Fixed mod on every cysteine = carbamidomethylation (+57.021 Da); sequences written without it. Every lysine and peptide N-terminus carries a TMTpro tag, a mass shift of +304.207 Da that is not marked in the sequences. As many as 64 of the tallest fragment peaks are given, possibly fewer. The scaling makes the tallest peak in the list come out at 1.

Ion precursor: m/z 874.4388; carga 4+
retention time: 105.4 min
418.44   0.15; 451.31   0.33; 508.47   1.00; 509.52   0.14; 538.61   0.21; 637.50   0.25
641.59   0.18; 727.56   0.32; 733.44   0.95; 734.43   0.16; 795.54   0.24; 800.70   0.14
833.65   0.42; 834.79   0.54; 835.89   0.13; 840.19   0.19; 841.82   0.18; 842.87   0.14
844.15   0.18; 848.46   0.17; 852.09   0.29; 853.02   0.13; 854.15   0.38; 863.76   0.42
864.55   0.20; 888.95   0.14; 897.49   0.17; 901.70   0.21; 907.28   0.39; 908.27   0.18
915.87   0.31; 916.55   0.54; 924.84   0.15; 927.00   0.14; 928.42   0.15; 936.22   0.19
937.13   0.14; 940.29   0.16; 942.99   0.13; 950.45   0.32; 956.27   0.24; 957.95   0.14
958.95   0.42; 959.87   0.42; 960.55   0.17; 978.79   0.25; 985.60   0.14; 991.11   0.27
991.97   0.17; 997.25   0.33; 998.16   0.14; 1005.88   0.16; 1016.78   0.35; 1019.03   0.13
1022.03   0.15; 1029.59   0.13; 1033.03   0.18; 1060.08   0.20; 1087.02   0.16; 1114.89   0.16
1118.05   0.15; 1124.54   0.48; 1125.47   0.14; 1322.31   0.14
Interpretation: LWTSASDQQMTEFSNPSPSTSISAEGK
Estimated probability: 90%
PTMs: only the fixed ones
Taxon: Homo sapiens
Observed mass: 3493.726 Da
Residues the ladder does not order: W2-A5, S6-M10, T11-E12, N15-I22, S23-A24
Interpreted peaks: 418.44 is b(1) | 451.31 is y(1) | 508.47 is y(2) | 509.52 is y(2) iso1 | 637.50 is y(3) | 795.54 is y(5) | 833.65 is y(14)++ | 863.76 is b(5) | 907.28 is y(15)++ | 915.87 is b(13)++ | 958.95 is b(14)++ | 1022.03 is y(17)++

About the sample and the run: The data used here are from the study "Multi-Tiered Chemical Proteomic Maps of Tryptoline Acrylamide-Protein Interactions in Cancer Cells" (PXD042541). The origin of the sample is Homo sapiens. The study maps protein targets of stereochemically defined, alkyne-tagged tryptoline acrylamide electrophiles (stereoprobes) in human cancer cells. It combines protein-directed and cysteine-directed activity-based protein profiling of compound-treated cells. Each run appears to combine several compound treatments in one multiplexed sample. Sample conditions: strain: Ramos; material: cells. Digestion protease: trypsin. The fragments were produced by CID. Low-resolution MS/MS; allow 0.5 m/z on fragment masses.